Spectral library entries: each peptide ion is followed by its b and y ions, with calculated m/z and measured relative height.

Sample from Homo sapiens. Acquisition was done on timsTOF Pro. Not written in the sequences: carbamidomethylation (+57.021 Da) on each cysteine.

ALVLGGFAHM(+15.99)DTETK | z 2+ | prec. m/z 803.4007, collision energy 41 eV
248.16	722	y_2+
284.20	999	b_3+
377.20	642	y_3+
397.28	464	b_4+
454.30	375	b_5+
478.25	820	y_4+
511.32	98	b_6+
593.28	392	y_5+
658.39	285	b_7+
729.43	348	b_8+
740.31	348	y_6+
866.49	250	b_9+
877.37	544	y_7+
948.41	455	y_8+
1095.48	196	y_9+
1128.55	464	b_11+
1152.50	482	y_10+
1209.52	758	y_11+
1322.60	580	y_12+
1358.64	250	b_13+
1421.67	98	y_13+

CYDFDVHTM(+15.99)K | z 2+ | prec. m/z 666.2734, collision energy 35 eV
294.15	340	y_2+
324.10	449	b_2+
395.20	292	y_3+
439.13	559	b_3+
532.25	999	y_4+
586.20	467	b_4+
631.32	279	y_5+
701.22	288	b_5+
746.35	319	y_6+
893.42	240	y_7+
937.35	44	b_7+
1008.45	358	y_8+
1171.51	48	y_9+

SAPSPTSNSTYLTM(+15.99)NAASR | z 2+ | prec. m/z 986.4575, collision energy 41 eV
256.13	999	b_3+
333.19	434	y_3+
404.23	415	y_4+
440.21	396	b_5+
518.27	349	y_5+
541.26	528	b_6+
628.29	490	b_7+
665.30	434	y_6+
742.34	471	b_8+
766.35	565	y_7+
829.37	424	b_9+
879.44	594	y_8+
930.42	217	b_10+
1042.50	292	y_9+
1093.48	273	b_11+
1143.55	594	y_10+
1206.56	226	b_12+
1230.58	452	y_11+
1344.62	245	y_12+

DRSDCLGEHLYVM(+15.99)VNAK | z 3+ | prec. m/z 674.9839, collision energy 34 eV
218.15	317	y_2+
272.14	127	b_2+
332.19	313	y_3+
359.17	298	b_3+
402.67	473	b_7++
431.26	272	y_4+
467.19	429	b_8++
474.19	142	b_4+
477.26	294	y_8++
535.72	999	b_9++
545.79	231	y_9++
578.30	153	y_5+
592.26	570	b_10++
610.31	350	y_10++
634.22	216	b_5+
638.82	298	y_11++
673.79	581	b_11++
677.37	153	y_6+
723.33	179	b_12++
747.31	365	b_6+
775.38	380	y_13++
796.85	265	b_13++
804.33	257	b_7+
840.43	164	y_7+
846.38	183	b_14++
903.40	157	b_15++
933.37	451	b_8+
938.92	205	b_16++
953.51	332	y_8+
1070.43	216	b_9+
1090.57	37	y_9+
1183.52	145	b_10+

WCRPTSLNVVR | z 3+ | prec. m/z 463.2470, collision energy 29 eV
347.12	403	b_2+
373.26	478	y_3+
487.30	703	y_4+
521.31	774	y_9++
600.38	118	y_5+
601.33	999	y_10++
687.41	521	y_6+
701.32	242	b_5+
788.35	516	b_6+
788.46	279	y_7+
885.52	279	y_8+
901.43	183	b_7+

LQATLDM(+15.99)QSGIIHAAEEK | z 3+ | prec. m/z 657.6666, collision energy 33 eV
242.15	497	b_2+
276.16	346	y_2+
313.19	324	b_3+
342.67	502	y_6++
399.21	290	y_7++
405.20	156	y_3+
414.23	229	b_4+
455.75	257	y_8++
476.24	218	y_4+
527.78	447	y_10++
547.27	999	y_5+
591.81	486	y_11++
642.35	419	b_6+
665.33	725	y_12++
684.33	497	y_6+
722.84	335	y_13++
779.38	368	y_14++
789.38	112	b_7+
797.42	307	y_7+
829.91	407	y_15++
865.42	301	y_16++
910.50	167	y_8+
912.94	396	b_17++
929.45	218	y_17++
967.52	363	y_9+
1054.55	61	y_10+
1174.58	190	b_11+
1182.61	117	y_11+
1444.67	56	y_13+
1557.76	56	y_14+

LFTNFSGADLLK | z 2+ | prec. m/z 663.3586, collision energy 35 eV
261.16	514	b_2+
476.25	702	b_4+
616.37	504	y_6+
623.32	524	b_5+
703.40	999	y_7+
850.47	485	y_8+
964.51	939	y_9+
1065.56	870	y_10+
1212.63	257	y_11+

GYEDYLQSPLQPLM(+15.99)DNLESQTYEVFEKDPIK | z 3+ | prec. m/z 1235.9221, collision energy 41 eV
260.20	542	y_2+
357.25	438	y_3+
465.16	143	b_4+
628.22	533	b_5+
741.31	599	b_6+
792.40	228	y_13++
869.37	999	b_7+
876.48	95	y_7+
956.40	504	b_8+
970.49	628	y_16++
1028.00	837	y_17++
1166.54	438	b_10+
1206.59	609	y_20++
1270.61	961	y_21++
1294.59	400	b_11+
1375.68	200	y_23++
1419.20	457	y_24++
1483.23	485	y_25++
1539.77	95	y_26++
1675.26	476	b_28++

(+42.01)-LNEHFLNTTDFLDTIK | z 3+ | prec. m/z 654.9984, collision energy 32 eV
270.14	121	b_2+
342.16	280	b_5++
361.24	456	y_3+
399.19	390	b_3+
455.72	406	b_7++
476.27	225	y_4+
476.75	291	y_8++
506.25	373	b_8++
536.25	582	b_4+
589.36	505	y_5+
614.29	450	b_10++
683.31	181	b_5+
736.42	675	y_6+
796.40	181	b_6+
847.43	313	y_14++
851.45	999	y_7+
910.44	198	b_7+
952.50	274	y_8+
1011.49	252	b_8+
1053.55	280	y_9+
1167.59	60	y_10+
1227.56	55	b_10+

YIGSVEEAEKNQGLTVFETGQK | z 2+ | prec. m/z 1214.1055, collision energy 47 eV
332.19	999	y_3+
433.24	862	y_4+
562.28	520	y_5+
709.35	643	y_6+
778.36	794	b_7+
849.40	301	b_8+
909.47	506	y_8+
978.44	274	b_9+
1022.55	137	y_9+
1079.57	753	y_10+
1106.54	329	b_10+
1348.64	137	b_12+

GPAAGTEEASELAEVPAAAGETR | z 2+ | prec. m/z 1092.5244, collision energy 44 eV
604.30	250	y_6+
713.31	500	b_8+
772.39	999	y_8+
784.35	825	b_9+
871.38	727	b_10+
871.46	576	y_9+
1000.51	619	y_10+
1071.54	999	y_11+
1184.63	706	y_12+
1400.70	413	y_14+
1412.65	510	b_15+

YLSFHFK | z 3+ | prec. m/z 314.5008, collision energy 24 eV
289.66	640	y_4++
294.18	999	y_2+
431.24	811	y_3+
578.31	179	y_4+
648.31	504	b_5+
665.34	512	y_5+

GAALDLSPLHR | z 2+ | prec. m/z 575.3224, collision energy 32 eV
312.18	324	y_2+
313.19	275	b_4+
425.26	160	y_3+
428.21	369	b_5+
522.31	741	y_4+
541.30	216	b_6+
609.35	999	y_5+
628.33	80	b_7+
722.43	460	y_6+
837.46	996	y_7+
838.47	369	b_9+
950.54	369	y_8+
975.53	198	b_10+
1021.58	35	y_9+

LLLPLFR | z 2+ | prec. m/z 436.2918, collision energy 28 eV
227.18	164	b_2+
322.19	241	y_2+
435.27	213	y_3+
437.31	101	b_4+
532.32	999	y_4+
645.41	670	y_5+
697.46	107	b_6+
758.49	320	y_6+